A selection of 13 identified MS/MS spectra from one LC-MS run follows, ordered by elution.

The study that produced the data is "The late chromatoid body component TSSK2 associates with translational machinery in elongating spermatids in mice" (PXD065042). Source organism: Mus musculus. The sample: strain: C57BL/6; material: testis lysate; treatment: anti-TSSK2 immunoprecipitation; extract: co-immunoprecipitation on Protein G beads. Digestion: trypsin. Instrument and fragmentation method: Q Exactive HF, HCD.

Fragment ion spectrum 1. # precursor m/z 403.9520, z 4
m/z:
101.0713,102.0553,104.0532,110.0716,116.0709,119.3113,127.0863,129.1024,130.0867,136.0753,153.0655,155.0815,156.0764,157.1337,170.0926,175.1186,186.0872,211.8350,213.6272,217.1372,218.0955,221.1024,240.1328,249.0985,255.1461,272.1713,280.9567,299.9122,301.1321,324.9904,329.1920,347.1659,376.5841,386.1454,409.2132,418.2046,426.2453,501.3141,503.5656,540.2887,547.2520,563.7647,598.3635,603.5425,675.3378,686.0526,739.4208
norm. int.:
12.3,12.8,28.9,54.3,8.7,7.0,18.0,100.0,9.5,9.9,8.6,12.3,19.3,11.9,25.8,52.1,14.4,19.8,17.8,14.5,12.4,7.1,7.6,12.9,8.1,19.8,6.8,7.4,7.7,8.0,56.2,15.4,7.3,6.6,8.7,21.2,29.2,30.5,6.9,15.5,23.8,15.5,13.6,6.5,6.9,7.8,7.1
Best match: NMLKGQHEKEAGDR (fairly confident)
Ion assignments:
101.0713 → Imm-Q
102.0553 → Imm-E
104.0532 → Imm-M
110.0716 → Imm-H
175.1186 → y1
218.0955 → a2
347.1659 → y3
418.2046 → y4
547.2520 → y5
563.7647 → y10 2+
675.3378 → y6

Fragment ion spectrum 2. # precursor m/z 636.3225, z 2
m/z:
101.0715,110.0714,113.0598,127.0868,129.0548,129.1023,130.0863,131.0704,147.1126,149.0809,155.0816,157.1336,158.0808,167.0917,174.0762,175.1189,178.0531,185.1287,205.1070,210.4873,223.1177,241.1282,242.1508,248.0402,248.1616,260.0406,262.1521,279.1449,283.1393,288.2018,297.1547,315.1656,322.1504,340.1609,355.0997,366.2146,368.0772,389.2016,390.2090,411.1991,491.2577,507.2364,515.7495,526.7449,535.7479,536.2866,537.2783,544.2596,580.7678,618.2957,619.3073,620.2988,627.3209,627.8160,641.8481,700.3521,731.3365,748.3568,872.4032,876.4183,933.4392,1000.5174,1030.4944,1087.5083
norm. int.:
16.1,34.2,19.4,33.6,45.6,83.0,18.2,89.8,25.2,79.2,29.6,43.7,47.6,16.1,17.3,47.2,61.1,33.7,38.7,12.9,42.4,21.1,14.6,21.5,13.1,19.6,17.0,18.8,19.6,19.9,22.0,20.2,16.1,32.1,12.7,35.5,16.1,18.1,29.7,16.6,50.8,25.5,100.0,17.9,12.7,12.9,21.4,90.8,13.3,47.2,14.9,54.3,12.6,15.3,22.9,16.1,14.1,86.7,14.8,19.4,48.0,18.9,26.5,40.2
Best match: LAGPGQQETSQR (confident)
Ion assignments:
101.0715 → Imm-Q
157.1336 → a2
175.1189 → y1
185.1287 → b2
242.1508 → b3
283.1393 → internal PGQ
340.1609 → internal GPGQ
390.2090 → y3
411.1991 → internal PGQQ
491.2577 → y4
507.2364 → y9-NH3 2+
515.7495 → y9 2+
535.7479 → y10-NH3 2+
544.2596 → y10 2+
620.2988 → y5
627.3209 → p-H2O 2+
731.3365 → y6-NH3
748.3568 → y6
876.4183 → y7
933.4392 → y8
1030.4944 → y9
1087.5083 → y10

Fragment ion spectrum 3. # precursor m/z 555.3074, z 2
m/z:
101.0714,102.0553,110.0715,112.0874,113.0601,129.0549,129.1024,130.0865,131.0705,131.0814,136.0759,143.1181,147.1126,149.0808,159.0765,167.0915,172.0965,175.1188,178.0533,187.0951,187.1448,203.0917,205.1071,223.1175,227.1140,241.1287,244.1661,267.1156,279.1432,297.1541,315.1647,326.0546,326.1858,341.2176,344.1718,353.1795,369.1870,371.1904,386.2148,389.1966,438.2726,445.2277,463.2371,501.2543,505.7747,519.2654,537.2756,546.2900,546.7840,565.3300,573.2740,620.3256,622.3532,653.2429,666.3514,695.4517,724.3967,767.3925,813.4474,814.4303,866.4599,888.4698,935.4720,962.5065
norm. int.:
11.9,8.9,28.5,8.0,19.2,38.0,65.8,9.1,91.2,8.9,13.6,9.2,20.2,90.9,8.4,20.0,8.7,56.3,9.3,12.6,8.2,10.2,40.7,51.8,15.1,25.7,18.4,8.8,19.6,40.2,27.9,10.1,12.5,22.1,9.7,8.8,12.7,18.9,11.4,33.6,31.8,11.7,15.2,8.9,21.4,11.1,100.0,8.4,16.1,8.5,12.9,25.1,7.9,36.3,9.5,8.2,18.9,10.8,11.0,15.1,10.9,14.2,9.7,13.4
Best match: SRVFPHPNR (fairly confident)
Ion assignments:
110.0715 → Imm-H
112.0874 → Imm-R-NH3
175.1188 → y1
227.1140 → b2-NH3
326.1858 → b3-NH3
369.1870 → y3-NH3
386.2148 → y3
546.2900 → p-H2O 2+
546.7840 → p-NH3 2+
620.3256 → y5
724.3967 → b6
767.3925 → y6
866.4599 → y7

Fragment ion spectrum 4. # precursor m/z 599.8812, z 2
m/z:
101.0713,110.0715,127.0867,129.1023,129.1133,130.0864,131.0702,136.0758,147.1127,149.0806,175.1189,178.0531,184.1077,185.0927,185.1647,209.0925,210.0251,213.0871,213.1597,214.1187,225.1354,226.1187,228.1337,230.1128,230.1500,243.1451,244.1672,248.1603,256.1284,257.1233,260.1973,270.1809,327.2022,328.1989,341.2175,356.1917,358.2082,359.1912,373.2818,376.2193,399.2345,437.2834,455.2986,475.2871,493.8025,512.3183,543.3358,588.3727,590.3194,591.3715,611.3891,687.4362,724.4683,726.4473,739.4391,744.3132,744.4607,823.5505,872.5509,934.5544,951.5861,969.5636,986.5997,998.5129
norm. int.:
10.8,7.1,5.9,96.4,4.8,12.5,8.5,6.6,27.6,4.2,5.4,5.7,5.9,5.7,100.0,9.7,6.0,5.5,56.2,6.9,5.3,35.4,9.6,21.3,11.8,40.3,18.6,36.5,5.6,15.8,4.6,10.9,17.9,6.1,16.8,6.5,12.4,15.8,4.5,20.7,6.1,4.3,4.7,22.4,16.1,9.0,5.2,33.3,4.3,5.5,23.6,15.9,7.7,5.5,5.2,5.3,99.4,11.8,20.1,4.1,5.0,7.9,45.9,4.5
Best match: LVNKGVLVQTK (confident)
Ion assignments:
101.0713 → Imm-Q
129.1023 → y1-H2O
130.0864 → y1-NH3
147.1127 → y1
185.1647 → a2
213.1597 → b2
214.1187 → internal VN
228.1337 → internal VQ
230.1128 → internal QT
230.1500 → y2-H2O
243.1451 → internal NK
248.1603 → y2
270.1809 → internal GVL
327.2022 → b3
341.2175 → internal LVQ
358.2082 → y3-H2O
359.1912 → y3-NH3
376.2193 → y3
399.2345 → internal VNKG
437.2834 → b4-H2O
455.2986 → b4
475.2871 → y4
493.8025 → y9 2+
512.3183 → b5
543.3358 → y10 2+
588.3727 → y5
591.3715 → p-NH3 2+
611.3891 → b6
687.4362 → y6
724.4683 → b7
726.4473 → y7-H2O
744.4607 → y7
872.5509 → y8
969.5636 → y9-NH3
986.5997 → y9

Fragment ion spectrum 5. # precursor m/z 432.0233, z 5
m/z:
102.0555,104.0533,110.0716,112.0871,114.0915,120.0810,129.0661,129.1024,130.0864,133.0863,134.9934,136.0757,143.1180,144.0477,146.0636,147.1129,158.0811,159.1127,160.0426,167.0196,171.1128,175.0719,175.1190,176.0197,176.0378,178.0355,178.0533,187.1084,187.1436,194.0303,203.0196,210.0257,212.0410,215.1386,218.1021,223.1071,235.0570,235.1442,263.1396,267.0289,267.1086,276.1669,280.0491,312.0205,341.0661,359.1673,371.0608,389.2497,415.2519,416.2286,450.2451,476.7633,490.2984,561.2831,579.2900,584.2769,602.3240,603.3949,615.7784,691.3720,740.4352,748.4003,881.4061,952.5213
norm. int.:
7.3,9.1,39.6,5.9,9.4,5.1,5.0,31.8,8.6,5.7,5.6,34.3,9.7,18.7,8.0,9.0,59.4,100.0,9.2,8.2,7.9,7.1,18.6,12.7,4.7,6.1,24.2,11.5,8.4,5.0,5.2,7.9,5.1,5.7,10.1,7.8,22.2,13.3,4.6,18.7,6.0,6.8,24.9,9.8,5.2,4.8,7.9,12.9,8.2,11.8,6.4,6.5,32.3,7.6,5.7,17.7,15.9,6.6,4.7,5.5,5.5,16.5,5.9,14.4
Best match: SVDSRPQPAEHPDHLTITR (fairly confident)
Ion assignments:
102.0555 → Imm-E
110.0716 → Imm-H
112.0871 → Imm-R-NH3
159.1127 → a2
175.1190 → y1
187.1084 → b2
276.1669 → y2
359.1673 → internal DSR
389.2497 → y3
476.7633 → y8 2+
490.2984 → y4
740.4352 → y6
952.5213 → y8

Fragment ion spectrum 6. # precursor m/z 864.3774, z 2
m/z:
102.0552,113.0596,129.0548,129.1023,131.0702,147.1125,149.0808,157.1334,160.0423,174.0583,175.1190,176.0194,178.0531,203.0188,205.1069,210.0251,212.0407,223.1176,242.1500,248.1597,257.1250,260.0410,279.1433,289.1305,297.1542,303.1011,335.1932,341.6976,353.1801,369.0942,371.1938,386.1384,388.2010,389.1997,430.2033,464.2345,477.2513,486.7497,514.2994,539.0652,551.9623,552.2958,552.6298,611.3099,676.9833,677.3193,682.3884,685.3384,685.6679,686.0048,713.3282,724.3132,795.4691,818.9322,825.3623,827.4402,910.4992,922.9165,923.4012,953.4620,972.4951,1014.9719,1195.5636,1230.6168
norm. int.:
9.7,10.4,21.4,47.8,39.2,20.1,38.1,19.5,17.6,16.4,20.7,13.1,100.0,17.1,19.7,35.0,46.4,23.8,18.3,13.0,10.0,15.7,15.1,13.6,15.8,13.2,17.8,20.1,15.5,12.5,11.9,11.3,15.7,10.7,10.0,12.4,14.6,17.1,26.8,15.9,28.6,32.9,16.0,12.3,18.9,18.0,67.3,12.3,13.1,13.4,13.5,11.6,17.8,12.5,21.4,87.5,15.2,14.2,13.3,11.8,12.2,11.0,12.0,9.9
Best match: (ac)-METENQKTMEESTK (fairly confident)
Ion assignments:
102.0552 → Imm-E
129.1023 → y1-H2O
147.1125 → y1
174.0583 → b1
248.1597 → y2
303.1011 → b2
335.1932 → y3
386.1384 → b3-H2O
464.2345 → y4
713.3282 → y12 2+
724.3132 → y6
825.3623 → y7
953.4620 → y8
1195.5636 → y10

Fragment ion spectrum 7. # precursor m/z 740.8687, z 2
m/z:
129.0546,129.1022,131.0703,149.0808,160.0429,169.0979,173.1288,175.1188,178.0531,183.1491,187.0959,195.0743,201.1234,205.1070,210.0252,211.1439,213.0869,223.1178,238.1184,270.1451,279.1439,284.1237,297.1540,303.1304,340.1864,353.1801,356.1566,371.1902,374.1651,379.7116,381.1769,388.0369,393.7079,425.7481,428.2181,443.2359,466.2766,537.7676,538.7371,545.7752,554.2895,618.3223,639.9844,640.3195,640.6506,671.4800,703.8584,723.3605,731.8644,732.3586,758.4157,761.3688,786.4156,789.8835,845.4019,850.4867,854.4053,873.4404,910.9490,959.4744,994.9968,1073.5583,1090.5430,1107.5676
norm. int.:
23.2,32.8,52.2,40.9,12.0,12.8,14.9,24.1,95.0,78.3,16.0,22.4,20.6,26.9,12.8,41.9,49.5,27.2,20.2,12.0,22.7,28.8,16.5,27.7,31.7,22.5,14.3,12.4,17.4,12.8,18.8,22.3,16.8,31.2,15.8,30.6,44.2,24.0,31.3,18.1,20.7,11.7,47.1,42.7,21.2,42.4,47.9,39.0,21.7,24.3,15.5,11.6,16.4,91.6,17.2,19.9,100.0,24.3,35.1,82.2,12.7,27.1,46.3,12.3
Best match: SSGAAPTYFRPNGR (fairly confident)
Ion assignments:
175.1188 → y1
303.1304 → b4
356.1566 → b5-H2O
374.1651 → b5
443.2359 → y4
545.7752 → y9-NH3 2+
554.2895 → y9 2+
731.8644 → p-H2O 2+
732.3586 → p-NH3 2+
1090.5430 → y9-NH3
1107.5676 → y9

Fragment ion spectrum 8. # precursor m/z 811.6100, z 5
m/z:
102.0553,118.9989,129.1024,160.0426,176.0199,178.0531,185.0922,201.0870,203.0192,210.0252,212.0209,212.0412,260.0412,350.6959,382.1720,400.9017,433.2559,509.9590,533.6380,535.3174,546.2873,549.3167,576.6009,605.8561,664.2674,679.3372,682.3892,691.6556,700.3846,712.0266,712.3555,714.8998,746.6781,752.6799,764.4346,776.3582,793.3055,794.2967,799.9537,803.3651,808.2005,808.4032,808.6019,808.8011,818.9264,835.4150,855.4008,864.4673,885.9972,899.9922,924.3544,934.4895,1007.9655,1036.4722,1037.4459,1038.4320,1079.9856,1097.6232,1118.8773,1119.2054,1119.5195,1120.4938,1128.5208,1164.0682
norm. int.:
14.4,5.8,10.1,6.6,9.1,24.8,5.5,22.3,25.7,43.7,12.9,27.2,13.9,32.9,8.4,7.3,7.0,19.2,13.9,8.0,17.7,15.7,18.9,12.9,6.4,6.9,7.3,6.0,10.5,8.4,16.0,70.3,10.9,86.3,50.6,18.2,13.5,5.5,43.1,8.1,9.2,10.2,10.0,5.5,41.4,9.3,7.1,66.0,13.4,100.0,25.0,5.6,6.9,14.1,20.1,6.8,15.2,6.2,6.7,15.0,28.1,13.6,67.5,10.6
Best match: FIPRPRPAAPPPMVAEAPSGGTEPGSEGERAEDSGQRPR (fairly confident)
Ion assignments:
102.0553 → Imm-E
185.0922 → internal PS
201.0870 → internal AE
350.6959 → y6 2+
400.9017 → b11 3+
433.2559 → b12 3+
509.9590 → b14 3+
533.6380 → b15 3+
576.6009 → y16 3+
679.3372 → y12 2+
700.3846 → y6
714.8998 → b13 2+
752.6799 → y22 3+
764.4346 → b14 2+
776.3582 → y23 3+
799.9537 → b15 2+
808.2005 → p-NH3 5+
808.4032 → p-NH3 5+ isotope
808.6019 → p-NH3 5+ 2nd isotope
808.8011 → p-NH3 5+ 3rd isotope
855.4008 → y16-H2O 2+
864.4673 → b16 2+
899.9922 → b17 2+
1007.9655 → y19 2+
1036.4722 → y20 2+
1079.9856 → y21 2+
1118.8773 → b33 3+
1119.2054 → b33 3+ isotope
1119.5195 → y22-H2O 2+
1128.5208 → y22 2+

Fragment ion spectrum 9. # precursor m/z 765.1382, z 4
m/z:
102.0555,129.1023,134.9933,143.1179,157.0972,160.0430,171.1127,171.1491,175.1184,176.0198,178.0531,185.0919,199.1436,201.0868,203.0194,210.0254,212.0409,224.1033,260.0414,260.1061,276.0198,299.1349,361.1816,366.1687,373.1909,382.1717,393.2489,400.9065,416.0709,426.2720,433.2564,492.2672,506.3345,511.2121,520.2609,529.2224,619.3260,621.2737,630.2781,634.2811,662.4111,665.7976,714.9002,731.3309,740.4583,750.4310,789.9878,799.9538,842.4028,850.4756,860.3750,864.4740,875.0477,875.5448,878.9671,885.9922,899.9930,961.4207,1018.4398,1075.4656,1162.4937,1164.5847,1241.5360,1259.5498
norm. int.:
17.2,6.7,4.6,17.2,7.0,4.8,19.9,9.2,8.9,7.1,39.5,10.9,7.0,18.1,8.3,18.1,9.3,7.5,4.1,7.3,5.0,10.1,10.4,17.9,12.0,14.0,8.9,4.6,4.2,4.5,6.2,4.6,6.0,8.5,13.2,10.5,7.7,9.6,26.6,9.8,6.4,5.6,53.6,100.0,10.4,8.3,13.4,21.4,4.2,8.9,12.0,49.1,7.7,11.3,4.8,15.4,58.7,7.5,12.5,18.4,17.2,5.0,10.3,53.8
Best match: FIPRPRPAAPPPMVAEAPSGGTEPGSEGER (confident)
Ion assignments:
102.0555 → Imm-E
143.1179 → internal VA-CO
157.0972 → internal PS-CO
171.1127 → internal VA
175.1184 → y1
185.0919 → internal PS
201.0868 → internal AE
299.1349 → internal PSGG
361.1816 → y3
366.1687 → y7 2+
400.9065 → b11 3+
433.2564 → b12 3+
529.2224 → internal PSGGTE
621.2737 → y13-H2O 2+
630.2781 → y13 2+
634.2811 → y6
665.7976 → y14 2+
714.9002 → b13 2+
731.3309 → y7
799.9538 → b15 2+
860.3750 → y8
864.4740 → b16 2+
899.9930 → b17 2+
961.4207 → y9
1018.4398 → y10
1075.4656 → y11
1162.4937 → y12
1241.5360 → y13-H2O
1259.5498 → y13

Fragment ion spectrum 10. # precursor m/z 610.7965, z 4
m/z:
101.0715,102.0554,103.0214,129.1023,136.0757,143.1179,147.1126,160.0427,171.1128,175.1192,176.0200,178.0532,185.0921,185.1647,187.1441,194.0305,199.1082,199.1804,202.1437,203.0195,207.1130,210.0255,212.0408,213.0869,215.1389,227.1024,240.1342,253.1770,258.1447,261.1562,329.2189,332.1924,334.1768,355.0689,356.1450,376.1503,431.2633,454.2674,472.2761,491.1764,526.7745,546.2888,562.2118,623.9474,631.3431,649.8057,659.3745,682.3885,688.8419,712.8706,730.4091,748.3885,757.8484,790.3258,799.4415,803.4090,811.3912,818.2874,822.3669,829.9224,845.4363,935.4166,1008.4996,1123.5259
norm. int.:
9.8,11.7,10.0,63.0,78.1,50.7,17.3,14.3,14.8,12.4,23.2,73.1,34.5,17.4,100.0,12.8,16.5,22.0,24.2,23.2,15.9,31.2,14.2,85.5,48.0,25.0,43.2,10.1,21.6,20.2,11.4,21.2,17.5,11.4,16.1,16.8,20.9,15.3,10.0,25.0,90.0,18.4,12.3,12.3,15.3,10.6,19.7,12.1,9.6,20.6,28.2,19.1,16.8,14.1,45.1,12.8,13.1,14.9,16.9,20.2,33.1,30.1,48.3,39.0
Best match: TLVSAVPEESEMDPHVRDC(cam)IR (fairly confident)
Ion assignments:
102.0554 → Imm-E
175.1192 → y1
187.1441 → a2
215.1389 → b2
240.1342 → internal VSA-H2O
258.1447 → internal VSA
356.1450 → internal PEE
454.2674 → b5-H2O
472.2761 → b5
526.7745 → y8 2+
623.9474 → y15 3+
649.8057 → y10 2+
757.8484 → y12 2+
822.3669 → y13 2+
935.4166 → y15 2+

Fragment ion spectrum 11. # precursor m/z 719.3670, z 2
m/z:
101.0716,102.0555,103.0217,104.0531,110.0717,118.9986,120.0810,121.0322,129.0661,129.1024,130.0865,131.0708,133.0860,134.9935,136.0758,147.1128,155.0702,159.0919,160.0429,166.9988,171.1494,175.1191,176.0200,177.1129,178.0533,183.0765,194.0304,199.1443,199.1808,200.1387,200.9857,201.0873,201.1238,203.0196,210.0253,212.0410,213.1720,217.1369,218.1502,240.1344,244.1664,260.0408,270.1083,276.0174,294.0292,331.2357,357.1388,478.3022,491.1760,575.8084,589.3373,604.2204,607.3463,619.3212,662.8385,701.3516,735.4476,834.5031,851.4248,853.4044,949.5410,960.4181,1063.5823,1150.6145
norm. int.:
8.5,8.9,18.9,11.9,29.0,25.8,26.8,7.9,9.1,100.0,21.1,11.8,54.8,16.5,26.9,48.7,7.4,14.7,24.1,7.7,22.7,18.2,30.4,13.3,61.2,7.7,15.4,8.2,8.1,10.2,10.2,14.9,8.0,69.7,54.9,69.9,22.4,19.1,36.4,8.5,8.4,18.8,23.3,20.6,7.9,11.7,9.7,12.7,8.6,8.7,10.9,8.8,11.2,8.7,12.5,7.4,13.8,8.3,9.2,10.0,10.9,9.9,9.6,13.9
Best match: (ac)-ASSSNDVKEFLAK (confident)
Ion assignments:
102.0555 → Imm-E
120.0810 → Imm-F
129.1024 → y1-H2O
130.0865 → y1-NH3
147.1128 → y1
183.0765 → b2-H2O
200.1387 → y2-H2O
201.0873 → b2
201.1238 → y2-NH3
218.1502 → y2
270.1083 → b3-H2O
331.2357 → y3
357.1388 → b4-H2O
478.3022 → y4
575.8084 → y10 2+
589.3373 → y5-H2O
604.2204 → b6
607.3463 → y5
619.3212 → y11 2+
662.8385 → y12 2+
735.4476 → y6
834.5031 → y7
949.5410 → y8
960.4181 → b9
1063.5823 → y9
1150.6145 → y10

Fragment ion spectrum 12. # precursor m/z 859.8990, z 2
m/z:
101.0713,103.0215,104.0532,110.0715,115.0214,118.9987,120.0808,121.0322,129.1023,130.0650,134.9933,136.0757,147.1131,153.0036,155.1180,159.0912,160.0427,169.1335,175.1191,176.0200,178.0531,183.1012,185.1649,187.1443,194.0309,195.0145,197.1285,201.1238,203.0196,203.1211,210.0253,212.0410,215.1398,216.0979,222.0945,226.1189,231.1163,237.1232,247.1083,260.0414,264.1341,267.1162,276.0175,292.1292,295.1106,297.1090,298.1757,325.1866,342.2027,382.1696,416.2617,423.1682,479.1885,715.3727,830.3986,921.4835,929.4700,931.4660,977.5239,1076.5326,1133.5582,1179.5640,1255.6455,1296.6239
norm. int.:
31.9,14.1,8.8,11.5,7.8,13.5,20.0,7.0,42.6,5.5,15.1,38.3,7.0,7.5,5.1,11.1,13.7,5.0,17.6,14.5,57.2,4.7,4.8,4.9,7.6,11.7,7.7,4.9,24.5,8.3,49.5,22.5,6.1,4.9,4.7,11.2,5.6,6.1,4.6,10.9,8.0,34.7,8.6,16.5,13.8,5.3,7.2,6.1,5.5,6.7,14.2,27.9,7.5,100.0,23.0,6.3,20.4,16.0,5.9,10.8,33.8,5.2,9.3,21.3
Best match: MYQYGFVDPSDLQR (confident)
Ion assignments:
101.0713 → Imm-Q
104.0532 → Imm-M
120.0808 → Imm-F
136.0757 → Imm-Y
175.1191 → y1
267.1162 → a2
295.1106 → b2
416.2617 → y3
423.1682 → b3
715.3727 → y6
830.3986 → y7
929.4700 → y8
1076.5326 → y9
1133.5582 → y10
1296.6239 → y11

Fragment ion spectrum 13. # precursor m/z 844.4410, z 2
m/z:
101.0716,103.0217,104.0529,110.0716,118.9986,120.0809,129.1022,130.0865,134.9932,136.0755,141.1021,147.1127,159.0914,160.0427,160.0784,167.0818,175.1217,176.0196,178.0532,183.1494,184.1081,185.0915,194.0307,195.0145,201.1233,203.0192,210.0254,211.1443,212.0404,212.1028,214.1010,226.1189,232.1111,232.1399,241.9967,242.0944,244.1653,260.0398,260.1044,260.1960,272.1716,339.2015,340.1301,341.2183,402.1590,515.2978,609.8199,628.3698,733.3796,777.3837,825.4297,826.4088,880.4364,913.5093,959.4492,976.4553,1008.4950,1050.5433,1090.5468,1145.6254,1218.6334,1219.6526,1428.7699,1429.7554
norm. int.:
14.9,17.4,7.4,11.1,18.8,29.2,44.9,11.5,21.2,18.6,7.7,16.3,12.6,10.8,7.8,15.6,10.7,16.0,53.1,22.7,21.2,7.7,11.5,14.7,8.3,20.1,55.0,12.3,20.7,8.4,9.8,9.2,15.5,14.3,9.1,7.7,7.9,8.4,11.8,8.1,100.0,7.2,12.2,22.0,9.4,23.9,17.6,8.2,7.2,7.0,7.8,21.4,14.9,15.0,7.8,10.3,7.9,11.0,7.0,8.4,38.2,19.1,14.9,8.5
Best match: QMPLPAGIYNLDDLK (fairly confident)
Ion assignments:
101.0716 → a1
104.0529 → Imm-M
129.1022 → y1-H2O
130.0865 → y1-NH3
136.0755 → Imm-Y
147.1127 → y1
226.1189 → internal PAG
232.1111 → a2
242.0944 → b2-H2O
260.1044 → b2
260.1960 → y2
339.2015 → internal LPAG
340.1301 → b3-NH3
609.8199 → y11 2+
880.4364 → y7
1050.5433 → y9
1218.6334 → y11
1428.7699 → y13